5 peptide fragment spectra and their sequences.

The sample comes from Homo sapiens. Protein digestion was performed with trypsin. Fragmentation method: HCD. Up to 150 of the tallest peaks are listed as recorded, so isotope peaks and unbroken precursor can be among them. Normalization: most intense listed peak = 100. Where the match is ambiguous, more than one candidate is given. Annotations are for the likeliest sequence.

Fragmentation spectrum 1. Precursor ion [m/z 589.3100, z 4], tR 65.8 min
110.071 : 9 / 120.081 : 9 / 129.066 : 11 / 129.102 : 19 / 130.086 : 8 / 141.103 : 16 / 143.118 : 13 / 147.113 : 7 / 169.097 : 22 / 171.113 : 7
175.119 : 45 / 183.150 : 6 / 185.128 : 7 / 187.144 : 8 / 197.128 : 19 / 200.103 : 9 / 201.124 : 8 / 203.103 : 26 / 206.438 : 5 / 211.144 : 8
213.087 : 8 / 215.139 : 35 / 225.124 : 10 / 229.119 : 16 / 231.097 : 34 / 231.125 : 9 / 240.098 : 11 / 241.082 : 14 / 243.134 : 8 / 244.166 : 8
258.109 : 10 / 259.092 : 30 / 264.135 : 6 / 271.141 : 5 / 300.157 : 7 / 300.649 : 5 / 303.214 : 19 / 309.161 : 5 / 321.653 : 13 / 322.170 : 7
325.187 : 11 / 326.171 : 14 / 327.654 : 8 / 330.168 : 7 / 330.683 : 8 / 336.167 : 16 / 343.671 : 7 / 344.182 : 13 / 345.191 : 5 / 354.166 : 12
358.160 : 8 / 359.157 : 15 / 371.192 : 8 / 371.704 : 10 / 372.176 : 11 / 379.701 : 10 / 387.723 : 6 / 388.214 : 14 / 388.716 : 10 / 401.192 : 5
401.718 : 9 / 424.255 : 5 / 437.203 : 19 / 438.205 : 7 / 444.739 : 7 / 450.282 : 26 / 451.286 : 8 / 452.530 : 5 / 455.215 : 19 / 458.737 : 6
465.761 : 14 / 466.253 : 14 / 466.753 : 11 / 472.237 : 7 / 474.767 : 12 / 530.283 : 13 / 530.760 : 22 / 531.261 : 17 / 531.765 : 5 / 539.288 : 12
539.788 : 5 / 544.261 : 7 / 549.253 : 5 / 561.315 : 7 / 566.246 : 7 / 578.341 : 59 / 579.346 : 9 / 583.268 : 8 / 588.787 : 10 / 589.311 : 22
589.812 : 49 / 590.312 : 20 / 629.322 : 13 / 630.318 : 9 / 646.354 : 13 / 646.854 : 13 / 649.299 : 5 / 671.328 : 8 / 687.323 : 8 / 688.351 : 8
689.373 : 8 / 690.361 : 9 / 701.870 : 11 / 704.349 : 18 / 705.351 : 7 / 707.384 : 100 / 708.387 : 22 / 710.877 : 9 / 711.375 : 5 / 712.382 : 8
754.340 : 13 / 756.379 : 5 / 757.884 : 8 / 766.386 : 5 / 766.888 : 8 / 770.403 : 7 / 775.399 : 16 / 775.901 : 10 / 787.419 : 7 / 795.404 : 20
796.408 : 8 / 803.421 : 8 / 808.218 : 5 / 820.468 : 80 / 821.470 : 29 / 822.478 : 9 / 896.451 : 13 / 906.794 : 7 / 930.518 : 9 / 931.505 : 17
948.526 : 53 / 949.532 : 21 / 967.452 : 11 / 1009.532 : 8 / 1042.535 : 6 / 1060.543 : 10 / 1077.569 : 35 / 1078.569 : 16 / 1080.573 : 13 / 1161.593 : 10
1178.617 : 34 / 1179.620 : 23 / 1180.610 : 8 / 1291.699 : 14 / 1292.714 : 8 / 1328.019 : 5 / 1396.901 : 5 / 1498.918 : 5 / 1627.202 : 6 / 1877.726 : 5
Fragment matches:
175.119: y1
303.214: y2
450.282: y3
578.341: y4
707.384: y5
820.468: y6
948.526: y7
474.767: y7(2+)
1077.569: y8
539.288: y8(2+)
1178.617: y9
1291.699: y10
646.354: y10(2+)
710.877: y11(2+)
775.399: y12(2+)
561.315: y4-NH3
689.373: y5-H2O
690.361: y5-NH3
345.191: y5-H2O(2+)
930.518: y7-H2O
931.505: y7-NH3
465.761: y7-H2O(2+)
466.253: y7-NH3(2+)
1060.543: y8-NH3
530.283: y8-H2O(2+)
1161.593: y9-NH3
701.870: y11-H2O(2+)
766.386: y12-H2O(2+)
766.888: y12-NH3(2+)
309.161: b5-H2O(2+)
688.351: b6-H2O
787.419: b7-H2O
458.737: b8-H2O(2+)
589.311: precursor(4+)
143.118: int AV-CO
171.113: int AV
187.144: int LT-CO
197.128: int LT-H2O
200.103: int AQ
201.124: int VE-CO
203.103: int TE-CO
213.087: int TE-H2O
215.139: int LT
225.124: int EL-H2O
229.119: int VE
231.097: int TE
240.098: int EQ-H2O
241.082: int EE-H2O
243.134: int EL
258.109: int EQ
259.092: int EE
271.141: int AQA
300.157: int AVE
326.171: int ELT-H2O
344.182: int ELT
354.166: int EEL-H2O
358.160: int VEE
359.157: int TEQ
371.192: int EQL
372.176: int EEL
472.237: int LTEQ
110.071: imm H
120.081: imm F
451.286: y3 isotope
466.753: y7-NH3(2+) isotope
539.788: y8(2+) isotope
579.346: y4 isotope
646.854: y10(2+) isotope
708.387: y5 isotope
711.375: y11(2+) isotope
775.901: y12(2+) isotope
821.470: y6 isotope
822.478: y6 2nd isotope
949.532: y7 isotope
1078.569: y8 isotope
1179.620: y9 isotope
Sequence: [Acetyl]-QKHAQAVEELTEQLEQFKR, almost certain
Mods: acetylation on the N-terminus
Bond coverage: 12 of 18
Protein match: Myosin-11 (MYH11, P35749)
Organism: Homo sapiens
Residues the ladder does not order: Q1-V7

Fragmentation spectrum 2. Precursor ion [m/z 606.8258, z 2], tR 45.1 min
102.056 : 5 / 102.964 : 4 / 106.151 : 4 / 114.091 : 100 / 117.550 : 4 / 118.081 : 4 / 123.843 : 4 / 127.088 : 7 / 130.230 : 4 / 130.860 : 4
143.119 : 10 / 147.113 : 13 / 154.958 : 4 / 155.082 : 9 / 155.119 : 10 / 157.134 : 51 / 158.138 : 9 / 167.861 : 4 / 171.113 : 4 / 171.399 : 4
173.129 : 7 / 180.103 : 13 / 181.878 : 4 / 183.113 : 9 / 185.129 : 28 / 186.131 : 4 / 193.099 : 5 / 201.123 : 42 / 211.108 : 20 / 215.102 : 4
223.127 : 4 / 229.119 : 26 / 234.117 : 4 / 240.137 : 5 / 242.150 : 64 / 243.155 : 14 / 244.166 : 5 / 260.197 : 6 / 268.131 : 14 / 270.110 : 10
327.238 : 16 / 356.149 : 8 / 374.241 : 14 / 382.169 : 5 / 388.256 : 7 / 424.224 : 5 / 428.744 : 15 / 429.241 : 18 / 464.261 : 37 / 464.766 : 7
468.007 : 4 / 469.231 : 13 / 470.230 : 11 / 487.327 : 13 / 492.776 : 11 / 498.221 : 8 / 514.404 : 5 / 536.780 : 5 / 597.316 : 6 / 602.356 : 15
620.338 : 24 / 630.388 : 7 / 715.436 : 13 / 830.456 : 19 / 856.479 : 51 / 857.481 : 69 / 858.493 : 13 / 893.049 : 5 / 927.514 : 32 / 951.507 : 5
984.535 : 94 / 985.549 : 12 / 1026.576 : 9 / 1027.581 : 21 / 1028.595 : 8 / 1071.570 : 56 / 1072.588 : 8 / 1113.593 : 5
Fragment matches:
147.113: y1
260.197: y2
374.241: y3
487.327: y4
602.356: y5
715.436: y6
830.456: y7
927.514: y8
464.261: y8(2+)
984.535: y9
492.776: y9(2+)
1071.570: y10
229.119: b2
498.221: b5
211.108: b2-H2O
268.131: b3-H2O
114.091: a1
201.123: a2
127.088: int GP-CO
155.082: int GP
270.110: int GPD
464.766: y8(2+) isotope
Sequence: [Acetyl]-VSGPDLDLNLK, almost certain
Mods: acetylation on the N-terminus
Bond coverage: 10 of 10
Protein match: Neuroblast differentiation-associated protein AHNAK (AHNAK, Q09666)
Organism: Homo sapiens
Residues the ladder does not order: none

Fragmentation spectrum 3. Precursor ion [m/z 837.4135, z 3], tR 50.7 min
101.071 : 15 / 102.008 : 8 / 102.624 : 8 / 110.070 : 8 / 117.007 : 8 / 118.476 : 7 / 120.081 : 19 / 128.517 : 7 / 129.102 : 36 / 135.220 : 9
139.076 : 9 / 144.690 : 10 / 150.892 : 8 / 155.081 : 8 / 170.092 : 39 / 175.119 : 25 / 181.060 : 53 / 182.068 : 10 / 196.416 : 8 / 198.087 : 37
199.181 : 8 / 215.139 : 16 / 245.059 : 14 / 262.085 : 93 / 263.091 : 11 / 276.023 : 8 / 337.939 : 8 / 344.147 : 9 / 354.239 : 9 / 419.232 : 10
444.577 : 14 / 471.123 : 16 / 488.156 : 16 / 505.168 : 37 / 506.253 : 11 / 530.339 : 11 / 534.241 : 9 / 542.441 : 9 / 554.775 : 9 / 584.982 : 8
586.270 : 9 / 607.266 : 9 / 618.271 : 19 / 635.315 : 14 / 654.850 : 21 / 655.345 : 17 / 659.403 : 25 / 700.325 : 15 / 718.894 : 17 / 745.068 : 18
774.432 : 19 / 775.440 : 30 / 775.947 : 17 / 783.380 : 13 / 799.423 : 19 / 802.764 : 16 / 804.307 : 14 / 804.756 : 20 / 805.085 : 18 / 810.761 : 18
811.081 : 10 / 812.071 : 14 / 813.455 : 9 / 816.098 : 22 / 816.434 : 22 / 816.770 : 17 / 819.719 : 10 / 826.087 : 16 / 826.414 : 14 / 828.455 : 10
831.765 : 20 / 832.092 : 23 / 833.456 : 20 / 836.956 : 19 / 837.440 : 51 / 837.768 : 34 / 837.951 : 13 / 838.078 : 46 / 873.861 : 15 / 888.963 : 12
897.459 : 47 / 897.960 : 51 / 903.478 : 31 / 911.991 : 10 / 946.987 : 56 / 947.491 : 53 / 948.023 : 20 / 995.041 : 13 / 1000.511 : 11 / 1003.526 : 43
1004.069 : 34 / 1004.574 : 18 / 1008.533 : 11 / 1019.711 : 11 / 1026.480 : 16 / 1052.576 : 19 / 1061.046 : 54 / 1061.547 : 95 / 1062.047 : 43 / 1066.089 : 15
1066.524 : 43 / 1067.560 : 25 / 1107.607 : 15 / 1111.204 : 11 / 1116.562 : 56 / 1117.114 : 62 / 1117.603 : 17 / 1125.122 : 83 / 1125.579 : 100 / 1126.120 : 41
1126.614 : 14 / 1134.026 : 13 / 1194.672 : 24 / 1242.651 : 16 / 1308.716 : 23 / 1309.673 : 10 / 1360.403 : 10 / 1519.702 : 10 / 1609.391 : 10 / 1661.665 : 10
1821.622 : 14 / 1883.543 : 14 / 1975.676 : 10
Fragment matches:
175.119: y1
530.339: y4
1066.524: y8
897.459: y14(2+)
946.987: y15(2+)
1003.526: y16(2+)
1061.046: y17(2+)
262.085: b2
505.168: b4
1116.562: y18-NH3(2+)
198.087: b2-CH4SO
245.059: b2-NH3
344.147: int VED
101.071: imm Q
263.091: b2 isotope
897.960: y14(2+) isotope
947.491: y15(2+) isotope
1061.547: y17(2+) isotope
1062.047: y17(2+) 2nd isotope
Sequence: NM[Oxidation]QDLVEDLKNKYEDEINKR, highly likely
Mods: oxidation on M2
Bond coverage: 8 of 19
Residues the ladder does not order: N1-M2, E7-K12, Y13-E16, I17-K19

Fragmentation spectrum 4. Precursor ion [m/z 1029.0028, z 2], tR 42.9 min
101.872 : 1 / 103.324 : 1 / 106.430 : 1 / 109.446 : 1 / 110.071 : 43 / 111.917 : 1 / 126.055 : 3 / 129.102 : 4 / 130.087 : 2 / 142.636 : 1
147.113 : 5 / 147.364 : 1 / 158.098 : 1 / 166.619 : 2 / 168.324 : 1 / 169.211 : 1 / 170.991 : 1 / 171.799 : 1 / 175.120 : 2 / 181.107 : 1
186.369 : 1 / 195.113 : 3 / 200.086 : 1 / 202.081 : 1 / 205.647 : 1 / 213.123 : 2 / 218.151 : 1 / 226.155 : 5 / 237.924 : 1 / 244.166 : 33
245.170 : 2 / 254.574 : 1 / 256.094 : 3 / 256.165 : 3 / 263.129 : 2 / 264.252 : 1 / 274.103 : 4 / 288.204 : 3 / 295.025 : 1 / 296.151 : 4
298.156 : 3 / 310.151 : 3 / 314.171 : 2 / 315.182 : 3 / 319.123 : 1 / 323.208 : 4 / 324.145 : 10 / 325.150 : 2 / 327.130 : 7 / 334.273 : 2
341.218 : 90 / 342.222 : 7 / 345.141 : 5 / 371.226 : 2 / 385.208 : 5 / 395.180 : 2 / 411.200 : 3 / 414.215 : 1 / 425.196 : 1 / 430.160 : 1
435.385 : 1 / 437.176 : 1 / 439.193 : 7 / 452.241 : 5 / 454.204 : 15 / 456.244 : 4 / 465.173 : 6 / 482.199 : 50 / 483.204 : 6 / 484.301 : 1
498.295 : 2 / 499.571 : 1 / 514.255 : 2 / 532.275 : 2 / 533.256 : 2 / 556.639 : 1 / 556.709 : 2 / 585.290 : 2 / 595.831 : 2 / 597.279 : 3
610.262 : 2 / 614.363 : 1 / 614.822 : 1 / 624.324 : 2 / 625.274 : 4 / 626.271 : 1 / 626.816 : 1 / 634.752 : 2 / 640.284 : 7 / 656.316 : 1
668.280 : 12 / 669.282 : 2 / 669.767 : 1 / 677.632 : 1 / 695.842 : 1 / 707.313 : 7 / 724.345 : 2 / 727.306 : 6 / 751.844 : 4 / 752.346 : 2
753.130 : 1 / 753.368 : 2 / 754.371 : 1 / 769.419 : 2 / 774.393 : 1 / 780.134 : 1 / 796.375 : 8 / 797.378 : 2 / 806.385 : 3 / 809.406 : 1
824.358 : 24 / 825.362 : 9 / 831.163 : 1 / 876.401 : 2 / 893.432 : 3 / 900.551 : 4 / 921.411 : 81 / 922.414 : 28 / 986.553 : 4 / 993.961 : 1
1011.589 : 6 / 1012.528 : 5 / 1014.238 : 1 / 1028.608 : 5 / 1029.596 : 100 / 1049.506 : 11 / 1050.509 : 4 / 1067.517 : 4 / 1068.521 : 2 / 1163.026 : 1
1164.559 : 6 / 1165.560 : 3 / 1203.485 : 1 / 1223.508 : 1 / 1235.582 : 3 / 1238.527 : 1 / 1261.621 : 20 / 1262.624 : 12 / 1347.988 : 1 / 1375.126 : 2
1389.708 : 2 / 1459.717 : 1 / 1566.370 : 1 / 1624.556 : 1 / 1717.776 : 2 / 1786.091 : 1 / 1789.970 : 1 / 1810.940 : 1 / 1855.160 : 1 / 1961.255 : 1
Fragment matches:
147.113: y1
244.166: y2
341.218: y3
456.244: y4
1067.517: y9
1164.559: y10
1261.621: y11
1389.708: y12
274.103: b2
345.141: b3
482.199: b4
668.280: b5
796.375: b6
893.432: b7
751.844: b12(2+)
129.102: y1-H2O
130.087: y1-NH3
226.155: y2-H2O
323.208: y3-H2O
1049.506: y9-H2O
256.094: b2-H2O
327.130: b3-H2O
876.401: b7-NH3
454.204: a4
640.284: a5
195.113: int PP
296.151: int HW-CO
310.151: int TAH
315.182: int WK
324.145: int HW
395.180: int AHW
452.241: int HWK
610.262: int PPWND
707.313: int PPPWND
727.306: int PWNDVD
110.071: imm H
245.170: y2 isotope
325.150: int HW isotope
342.222: y3 isotope
483.204: b4 isotope
669.282: b5 isotope
752.346: b12(2+) isotope
797.378: b6 isotope
1050.509: y9-H2O isotope
1068.521: y9 isotope
1165.560: y10 isotope
1262.624: y11 isotope
Sequence: [Carbamyl]-ETAHWKPPPWNDVDPPK, almost certain
Mods: carbamylation on the N-terminus
Bond coverage: 12 of 16
Protein match: NADH dehydrogenase [ubiquinone] iron-sulfur protein 2, mitochondrial (NDUFS2, O75306)
Organism: Homo sapiens
Residues the ladder does not order: E1-T2, P9-D12

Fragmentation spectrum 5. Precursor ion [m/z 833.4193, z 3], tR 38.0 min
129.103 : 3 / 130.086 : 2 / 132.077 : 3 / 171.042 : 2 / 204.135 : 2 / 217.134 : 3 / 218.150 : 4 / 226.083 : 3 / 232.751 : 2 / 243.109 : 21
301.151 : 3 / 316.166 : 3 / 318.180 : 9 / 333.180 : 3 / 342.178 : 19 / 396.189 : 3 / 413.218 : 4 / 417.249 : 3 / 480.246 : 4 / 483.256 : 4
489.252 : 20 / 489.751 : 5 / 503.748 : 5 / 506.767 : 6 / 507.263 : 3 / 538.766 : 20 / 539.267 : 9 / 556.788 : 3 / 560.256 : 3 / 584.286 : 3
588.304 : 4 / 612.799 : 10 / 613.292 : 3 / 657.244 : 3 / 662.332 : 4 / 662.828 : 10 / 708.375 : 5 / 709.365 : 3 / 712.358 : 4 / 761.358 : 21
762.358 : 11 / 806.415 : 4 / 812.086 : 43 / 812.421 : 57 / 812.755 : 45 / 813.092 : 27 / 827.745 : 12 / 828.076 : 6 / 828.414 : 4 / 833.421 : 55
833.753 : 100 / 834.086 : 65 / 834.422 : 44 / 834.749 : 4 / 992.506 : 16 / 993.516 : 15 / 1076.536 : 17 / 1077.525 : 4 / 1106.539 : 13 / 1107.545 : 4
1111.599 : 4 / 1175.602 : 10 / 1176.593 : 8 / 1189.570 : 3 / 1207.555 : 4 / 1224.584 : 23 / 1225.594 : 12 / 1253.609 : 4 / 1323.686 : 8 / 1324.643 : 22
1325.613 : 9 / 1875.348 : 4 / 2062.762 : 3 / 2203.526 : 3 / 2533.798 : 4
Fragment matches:
204.135: y2
318.180: y3
417.249: y4
708.375: y6
483.256: y8(2+)
584.286: y10(2+)
1224.584: y11
612.799: y11(2+)
1323.686: y12
662.332: y12(2+)
761.358: b6
1076.536: b9
538.766: b9(2+)
1175.602: b10
588.304: b10(2+)
129.103: y1-H2O
130.086: y1-NH3
301.151: y3-NH3
1207.555: y11-NH3
1106.539: y20-NH3(2+)
1111.599: b10-CH4SO
812.086: precursor-CH4SO(3+)
827.745: precursor-NH3(3+)
833.421: precursor(3+)
316.166: int PFA
342.178: int QVN
539.267: b9(2+) isotope
762.358: b6 isotope
812.421: precursor-CH4SO(3+) isotope
812.755: precursor-CH4SO(3+) 2nd isotope
813.092: precursor-CH4SO(3+) 3rd isotope
828.076: precursor-NH3(3+) isotope
828.414: precursor-NH3(3+) 2nd isotope
833.753: precursor(3+) isotope
834.086: precursor(3+) 2nd isotope
834.422: precursor(3+) 3rd isotope
1225.594: y11 isotope
Sequence: IRQESM[Oxidation]PFAVVGSDKEYQVNGK, highly likely
Mods: oxidation on M6
Bond coverage: 10 of 21
Protein match: Neuronal-specific septin-3 (SEPTIN3, Q9UH03)
Organism: Homo sapiens
Residues the ladder does not order: I1-M6, P7-A9, S13-D14, K15-E16, Y17-Q18, G21-K22